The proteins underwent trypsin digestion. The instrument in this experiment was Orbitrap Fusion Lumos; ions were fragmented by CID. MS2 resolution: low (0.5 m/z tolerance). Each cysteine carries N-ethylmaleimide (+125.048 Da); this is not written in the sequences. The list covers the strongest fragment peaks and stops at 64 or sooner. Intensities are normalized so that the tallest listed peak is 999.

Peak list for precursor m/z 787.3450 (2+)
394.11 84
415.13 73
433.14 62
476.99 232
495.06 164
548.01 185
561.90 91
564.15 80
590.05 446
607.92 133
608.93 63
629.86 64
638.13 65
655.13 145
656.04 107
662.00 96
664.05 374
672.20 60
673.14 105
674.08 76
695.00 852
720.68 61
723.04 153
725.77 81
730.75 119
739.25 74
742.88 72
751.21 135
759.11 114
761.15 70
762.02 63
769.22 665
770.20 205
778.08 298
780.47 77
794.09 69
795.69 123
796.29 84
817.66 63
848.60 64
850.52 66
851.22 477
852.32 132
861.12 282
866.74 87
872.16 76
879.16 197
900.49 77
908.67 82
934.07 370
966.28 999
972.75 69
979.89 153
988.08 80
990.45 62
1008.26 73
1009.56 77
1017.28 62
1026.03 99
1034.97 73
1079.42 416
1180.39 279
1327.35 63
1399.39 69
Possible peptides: {"DMFTIDGVFDEER": "99%"}
Modifications: none | Molecular formula: C68H100N16O25S | Calculated monoisotopic mass: 1572.6766 Da | Explained intensity: 61% | Bonds covered: 10 of 12 | Observed mass: 1572.675 Da | Residues the ladder does not order: D1-M2
Explained peaks:
394.11 → b3
415.13 → y3-H2O
433.14 → y3
476.99 → b4-H2O
495.06 → b4
548.01 → y4
590.05 → b5-H2O
607.92 → b5
608.93 → b5 M+1
655.13 → y11-H2O 2+
664.05 → y11 2+
695.00 → y5
723.04 → b6
778.08 → precursor-H2O 2+
794.09 → y6
851.22 → y7
852.32 → y7 M+1
861.12 → b8-H2O
879.16 → b8
966.28 → y8
1008.26 → b9-H2O
1026.03 → b9
1079.42 → y9
1180.39 → y10
1327.35 → y11
1399.39 → b12